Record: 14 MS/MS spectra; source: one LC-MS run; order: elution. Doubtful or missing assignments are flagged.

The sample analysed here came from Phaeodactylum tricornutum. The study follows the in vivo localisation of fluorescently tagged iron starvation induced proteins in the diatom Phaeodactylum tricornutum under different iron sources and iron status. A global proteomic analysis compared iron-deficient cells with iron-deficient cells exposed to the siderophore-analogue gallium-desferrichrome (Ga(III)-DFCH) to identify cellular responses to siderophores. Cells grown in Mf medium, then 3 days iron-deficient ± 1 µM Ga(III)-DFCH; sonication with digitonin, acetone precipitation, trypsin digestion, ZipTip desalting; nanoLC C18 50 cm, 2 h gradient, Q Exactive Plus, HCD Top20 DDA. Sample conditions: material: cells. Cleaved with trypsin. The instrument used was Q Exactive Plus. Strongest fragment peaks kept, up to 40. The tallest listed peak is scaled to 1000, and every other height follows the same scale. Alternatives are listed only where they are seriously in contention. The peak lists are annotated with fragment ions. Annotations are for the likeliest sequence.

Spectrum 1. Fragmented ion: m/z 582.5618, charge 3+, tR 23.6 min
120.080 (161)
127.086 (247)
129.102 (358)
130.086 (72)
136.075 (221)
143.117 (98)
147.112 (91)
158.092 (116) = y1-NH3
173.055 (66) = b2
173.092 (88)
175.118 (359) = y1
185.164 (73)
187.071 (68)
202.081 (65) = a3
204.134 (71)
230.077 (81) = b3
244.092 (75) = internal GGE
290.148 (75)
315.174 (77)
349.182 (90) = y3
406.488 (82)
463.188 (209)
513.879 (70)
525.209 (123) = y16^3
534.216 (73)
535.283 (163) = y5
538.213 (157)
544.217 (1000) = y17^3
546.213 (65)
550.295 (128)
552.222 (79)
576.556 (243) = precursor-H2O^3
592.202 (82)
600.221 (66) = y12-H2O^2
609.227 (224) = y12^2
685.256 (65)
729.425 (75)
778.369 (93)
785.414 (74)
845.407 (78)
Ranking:
#1 DGGEAVPGC[Carbamidomethyl]SGGESVSSR with a calcium ion in place of two protons (+37.947 Da) (unlocalised) 0.40
#2 something else 0.60

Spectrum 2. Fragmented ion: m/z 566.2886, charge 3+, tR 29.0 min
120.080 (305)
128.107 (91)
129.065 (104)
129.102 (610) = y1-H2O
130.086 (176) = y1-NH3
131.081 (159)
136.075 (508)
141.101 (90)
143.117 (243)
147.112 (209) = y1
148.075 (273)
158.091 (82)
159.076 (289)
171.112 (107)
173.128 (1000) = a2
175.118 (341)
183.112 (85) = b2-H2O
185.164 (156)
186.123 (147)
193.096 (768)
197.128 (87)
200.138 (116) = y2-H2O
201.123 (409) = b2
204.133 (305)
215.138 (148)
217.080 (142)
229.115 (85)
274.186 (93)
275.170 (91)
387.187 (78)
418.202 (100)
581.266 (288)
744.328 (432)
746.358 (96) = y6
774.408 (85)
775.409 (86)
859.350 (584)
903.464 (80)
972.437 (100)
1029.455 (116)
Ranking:
#1 TVVTDHNAID[Carbamidomethyl]LDQAK 0.15
#2 TVVTDHNAIDLD[Carbamidomethyl]QAK 0.10
#3 TVVTDH[Carbamidomethyl]NAIDLDQAK 0.05
#4 something else 0.70

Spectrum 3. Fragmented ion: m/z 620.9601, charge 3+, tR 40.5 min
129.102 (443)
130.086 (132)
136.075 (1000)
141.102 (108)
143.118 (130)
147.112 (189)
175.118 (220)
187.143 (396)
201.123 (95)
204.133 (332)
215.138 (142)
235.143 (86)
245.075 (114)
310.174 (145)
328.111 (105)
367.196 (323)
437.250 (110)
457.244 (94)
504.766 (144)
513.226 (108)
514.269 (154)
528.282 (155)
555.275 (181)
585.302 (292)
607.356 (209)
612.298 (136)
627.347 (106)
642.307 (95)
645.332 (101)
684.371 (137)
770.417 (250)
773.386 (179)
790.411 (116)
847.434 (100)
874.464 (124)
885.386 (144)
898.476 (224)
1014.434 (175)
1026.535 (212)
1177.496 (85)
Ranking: unassigned

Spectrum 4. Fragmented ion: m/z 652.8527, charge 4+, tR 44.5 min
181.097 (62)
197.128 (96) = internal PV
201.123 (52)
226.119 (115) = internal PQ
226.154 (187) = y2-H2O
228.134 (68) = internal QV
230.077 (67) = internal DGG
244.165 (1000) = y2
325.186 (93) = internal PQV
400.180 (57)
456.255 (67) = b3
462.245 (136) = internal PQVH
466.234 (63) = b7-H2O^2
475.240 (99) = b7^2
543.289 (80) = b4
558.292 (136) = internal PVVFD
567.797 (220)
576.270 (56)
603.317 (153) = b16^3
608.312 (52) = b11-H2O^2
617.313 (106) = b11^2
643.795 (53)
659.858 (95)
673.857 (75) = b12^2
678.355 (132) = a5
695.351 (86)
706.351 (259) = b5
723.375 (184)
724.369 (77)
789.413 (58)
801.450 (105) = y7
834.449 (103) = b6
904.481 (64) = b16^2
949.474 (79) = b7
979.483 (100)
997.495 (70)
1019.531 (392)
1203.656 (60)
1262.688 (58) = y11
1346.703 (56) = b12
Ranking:
#1 [Carbamidomethyl]-RIESYKDGGVAIPQVHPVVFDPK 0.25
#2 RIE[Carbamidomethyl]SYKDGGVAIPQVHPVVFDPK 0.15
#3 something else 0.60

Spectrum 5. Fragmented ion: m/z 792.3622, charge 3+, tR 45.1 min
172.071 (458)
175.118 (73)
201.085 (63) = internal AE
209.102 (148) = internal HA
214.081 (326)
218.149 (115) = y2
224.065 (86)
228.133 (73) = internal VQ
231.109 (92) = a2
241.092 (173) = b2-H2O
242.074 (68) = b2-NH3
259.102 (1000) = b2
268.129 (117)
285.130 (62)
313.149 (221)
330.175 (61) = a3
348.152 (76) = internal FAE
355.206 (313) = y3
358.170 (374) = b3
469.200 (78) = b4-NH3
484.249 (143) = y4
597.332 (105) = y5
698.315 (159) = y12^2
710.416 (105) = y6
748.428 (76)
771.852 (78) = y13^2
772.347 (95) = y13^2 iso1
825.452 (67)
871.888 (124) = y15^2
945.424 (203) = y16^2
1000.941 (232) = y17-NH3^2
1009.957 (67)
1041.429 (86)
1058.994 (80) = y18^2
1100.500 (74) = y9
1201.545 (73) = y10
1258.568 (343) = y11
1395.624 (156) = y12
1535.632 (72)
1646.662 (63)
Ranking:
#1 [Carbamidomethyl]-SNVQFAEFHGTC[Carbamidomethyl]DDILEHAK 0.75
#2 something else 0.25

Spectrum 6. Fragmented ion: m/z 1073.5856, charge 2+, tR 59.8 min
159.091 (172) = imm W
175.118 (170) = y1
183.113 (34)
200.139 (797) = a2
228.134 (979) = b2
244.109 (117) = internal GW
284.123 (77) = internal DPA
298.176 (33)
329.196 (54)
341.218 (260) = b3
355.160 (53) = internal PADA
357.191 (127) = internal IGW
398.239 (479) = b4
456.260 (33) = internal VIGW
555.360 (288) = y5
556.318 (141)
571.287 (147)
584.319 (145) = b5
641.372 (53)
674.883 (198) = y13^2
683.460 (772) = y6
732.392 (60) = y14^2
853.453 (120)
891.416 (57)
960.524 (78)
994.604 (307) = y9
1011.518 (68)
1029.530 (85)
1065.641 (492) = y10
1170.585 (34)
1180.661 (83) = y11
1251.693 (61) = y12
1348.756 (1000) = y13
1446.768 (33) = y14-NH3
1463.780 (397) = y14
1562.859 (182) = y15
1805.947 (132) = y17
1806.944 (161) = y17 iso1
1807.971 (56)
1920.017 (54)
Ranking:
#1 [Carbamidomethyl]-AVIGWVDPADAPVDKPGLLR 0.70
#2 something else 0.30

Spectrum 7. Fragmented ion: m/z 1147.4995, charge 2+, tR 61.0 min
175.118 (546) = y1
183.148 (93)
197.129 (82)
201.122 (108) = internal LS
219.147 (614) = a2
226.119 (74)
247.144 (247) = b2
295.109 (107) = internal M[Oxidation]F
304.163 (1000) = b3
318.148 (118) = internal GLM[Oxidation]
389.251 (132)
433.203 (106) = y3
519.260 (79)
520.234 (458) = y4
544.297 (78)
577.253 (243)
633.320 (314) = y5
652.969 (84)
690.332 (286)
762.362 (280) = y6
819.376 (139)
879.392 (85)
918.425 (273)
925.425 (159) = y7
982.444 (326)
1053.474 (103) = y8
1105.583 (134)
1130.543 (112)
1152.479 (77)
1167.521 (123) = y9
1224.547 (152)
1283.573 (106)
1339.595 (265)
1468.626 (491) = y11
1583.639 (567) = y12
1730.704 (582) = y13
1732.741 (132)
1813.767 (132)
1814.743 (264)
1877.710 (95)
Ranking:
#1 FVGLM[Oxidation]FDED[Carbamidomethyl]NQYELSEER 0.35
#2 FVGLM[Oxidation]FDE[Carbamidomethyl]DNQYELSEER 0.35
#3 something else 0.30

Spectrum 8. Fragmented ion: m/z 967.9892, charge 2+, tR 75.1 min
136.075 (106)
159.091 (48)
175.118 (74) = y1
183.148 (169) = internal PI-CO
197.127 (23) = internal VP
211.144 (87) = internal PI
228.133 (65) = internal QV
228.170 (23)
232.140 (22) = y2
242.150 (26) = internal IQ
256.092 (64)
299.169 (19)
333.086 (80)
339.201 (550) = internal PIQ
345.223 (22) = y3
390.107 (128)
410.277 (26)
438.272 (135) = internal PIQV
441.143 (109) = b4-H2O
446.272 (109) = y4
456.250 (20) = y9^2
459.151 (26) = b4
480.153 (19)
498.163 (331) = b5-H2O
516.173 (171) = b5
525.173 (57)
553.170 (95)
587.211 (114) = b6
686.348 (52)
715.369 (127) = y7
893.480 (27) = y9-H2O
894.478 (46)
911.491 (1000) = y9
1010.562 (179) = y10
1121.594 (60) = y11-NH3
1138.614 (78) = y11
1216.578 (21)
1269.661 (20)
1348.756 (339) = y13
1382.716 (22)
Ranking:
#1 C[Pyro-carbamidomethyl]VDTGAPIQVPVGPDTLGR 0.70
#2 something else 0.30

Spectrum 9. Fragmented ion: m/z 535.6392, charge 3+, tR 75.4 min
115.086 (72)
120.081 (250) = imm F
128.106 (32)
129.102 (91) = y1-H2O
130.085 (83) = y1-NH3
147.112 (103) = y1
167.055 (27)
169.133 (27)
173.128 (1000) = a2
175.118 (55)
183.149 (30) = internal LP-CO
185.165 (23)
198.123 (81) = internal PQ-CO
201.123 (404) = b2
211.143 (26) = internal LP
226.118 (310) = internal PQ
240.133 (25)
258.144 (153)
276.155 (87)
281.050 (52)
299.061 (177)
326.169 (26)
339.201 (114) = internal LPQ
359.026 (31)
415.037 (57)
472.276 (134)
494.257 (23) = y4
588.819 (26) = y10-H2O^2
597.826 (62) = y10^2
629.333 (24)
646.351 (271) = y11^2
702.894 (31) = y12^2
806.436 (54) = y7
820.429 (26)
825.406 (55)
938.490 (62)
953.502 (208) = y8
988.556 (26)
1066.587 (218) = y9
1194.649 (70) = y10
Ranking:
#1 SLLPQIFAQLPVEK with a sodium ion in place of a proton (+21.982 Da) (unlocalised) 0.90

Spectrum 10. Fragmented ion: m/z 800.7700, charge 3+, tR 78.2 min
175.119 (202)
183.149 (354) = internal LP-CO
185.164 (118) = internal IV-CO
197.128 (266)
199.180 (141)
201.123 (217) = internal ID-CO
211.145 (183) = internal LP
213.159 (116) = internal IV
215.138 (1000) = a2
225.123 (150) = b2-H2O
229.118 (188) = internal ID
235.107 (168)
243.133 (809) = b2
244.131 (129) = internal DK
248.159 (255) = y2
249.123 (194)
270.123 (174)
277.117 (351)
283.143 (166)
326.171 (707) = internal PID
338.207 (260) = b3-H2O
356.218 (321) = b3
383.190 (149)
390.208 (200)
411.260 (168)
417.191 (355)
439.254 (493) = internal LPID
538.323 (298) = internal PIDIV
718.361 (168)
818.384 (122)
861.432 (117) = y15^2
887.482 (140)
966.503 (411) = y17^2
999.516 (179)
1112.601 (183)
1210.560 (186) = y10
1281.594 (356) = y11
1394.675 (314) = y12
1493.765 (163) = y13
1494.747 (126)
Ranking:
#1 EILLPIDIVIADKFD[Carbamidomethyl]AEAETK 0.10
#2 EILLPIDIVIADKFDAEAE[Carbamidomethyl]TK 0.10
#3 EILLPIDIVIADKFDAE[Carbamidomethyl]AETK 0.10
#4 EILLPIDIVIAD[Carbamidomethyl]KFDAEAETK 0.10
#5 something else 0.60

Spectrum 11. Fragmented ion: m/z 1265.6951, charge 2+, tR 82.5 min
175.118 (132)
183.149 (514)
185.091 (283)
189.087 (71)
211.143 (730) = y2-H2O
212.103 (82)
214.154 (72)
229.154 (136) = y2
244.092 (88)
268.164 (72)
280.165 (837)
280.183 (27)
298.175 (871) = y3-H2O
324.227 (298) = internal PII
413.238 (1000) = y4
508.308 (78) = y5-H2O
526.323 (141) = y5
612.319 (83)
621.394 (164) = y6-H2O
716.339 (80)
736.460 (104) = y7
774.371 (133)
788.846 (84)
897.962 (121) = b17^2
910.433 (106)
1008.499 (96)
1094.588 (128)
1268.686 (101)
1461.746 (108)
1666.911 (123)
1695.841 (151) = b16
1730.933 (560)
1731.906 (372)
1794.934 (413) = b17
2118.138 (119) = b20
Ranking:
#1 AAQMGILALM[Dioxidation]VHEQLGVPIIPSLP 0.25
#2 AAQM[Dioxidation]GILALMVHEQLGVPIIPSLP 0.10
#3 something else 0.65

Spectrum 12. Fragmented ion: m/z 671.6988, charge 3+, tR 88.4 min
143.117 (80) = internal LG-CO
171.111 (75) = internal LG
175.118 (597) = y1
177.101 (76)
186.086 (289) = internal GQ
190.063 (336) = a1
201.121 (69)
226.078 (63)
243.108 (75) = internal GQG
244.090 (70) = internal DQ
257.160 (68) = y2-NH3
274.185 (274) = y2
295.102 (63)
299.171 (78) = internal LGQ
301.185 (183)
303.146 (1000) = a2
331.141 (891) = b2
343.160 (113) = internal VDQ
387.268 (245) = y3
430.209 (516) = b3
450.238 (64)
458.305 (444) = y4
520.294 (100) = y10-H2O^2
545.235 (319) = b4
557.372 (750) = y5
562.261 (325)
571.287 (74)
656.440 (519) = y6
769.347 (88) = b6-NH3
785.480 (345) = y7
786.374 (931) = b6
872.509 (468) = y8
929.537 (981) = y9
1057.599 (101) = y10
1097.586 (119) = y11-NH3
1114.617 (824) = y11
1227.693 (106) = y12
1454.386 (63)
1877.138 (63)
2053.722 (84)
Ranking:
#1 [Carbamidomethyl]-C[Carbamidomethyl]IVDQLLGQGSEVVALVR 0.70
#2 something else 0.30

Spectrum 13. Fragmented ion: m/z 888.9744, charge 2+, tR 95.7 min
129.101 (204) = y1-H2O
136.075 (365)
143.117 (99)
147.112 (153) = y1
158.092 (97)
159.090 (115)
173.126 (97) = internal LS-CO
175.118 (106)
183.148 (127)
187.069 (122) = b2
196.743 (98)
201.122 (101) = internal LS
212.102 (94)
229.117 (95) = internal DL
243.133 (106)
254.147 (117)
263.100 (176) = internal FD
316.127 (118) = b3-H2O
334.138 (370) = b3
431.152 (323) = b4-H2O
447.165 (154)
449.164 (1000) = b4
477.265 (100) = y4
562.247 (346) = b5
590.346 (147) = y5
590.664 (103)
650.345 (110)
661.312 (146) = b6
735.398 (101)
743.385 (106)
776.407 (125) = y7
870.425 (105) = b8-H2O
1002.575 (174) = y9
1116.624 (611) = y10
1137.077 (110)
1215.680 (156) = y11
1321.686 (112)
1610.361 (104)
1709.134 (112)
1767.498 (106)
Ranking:
#1 [Formyl]-GTFDLVNILADLSKDK 0.75
#2 GT[Formyl]FDLVNILADLSKDK 0.10
#3 something else 0.15

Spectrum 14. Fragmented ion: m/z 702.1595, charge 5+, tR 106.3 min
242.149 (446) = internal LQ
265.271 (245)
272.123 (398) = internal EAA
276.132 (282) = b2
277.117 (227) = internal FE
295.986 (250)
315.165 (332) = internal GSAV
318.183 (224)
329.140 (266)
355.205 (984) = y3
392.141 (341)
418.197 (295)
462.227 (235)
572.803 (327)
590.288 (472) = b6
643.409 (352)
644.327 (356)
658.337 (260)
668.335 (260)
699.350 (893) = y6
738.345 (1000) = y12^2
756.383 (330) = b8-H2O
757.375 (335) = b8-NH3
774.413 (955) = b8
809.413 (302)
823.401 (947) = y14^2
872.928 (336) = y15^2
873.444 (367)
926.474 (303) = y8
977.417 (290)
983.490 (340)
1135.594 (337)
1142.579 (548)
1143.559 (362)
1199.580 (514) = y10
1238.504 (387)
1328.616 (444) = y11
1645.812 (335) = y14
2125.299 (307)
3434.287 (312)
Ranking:
#1 FQGSAVLALQEAAEAYLVGLFED[Carbamidomethyl]TNLC[Carbamidomethyl]AIHAK 0.35
#2 something else 0.65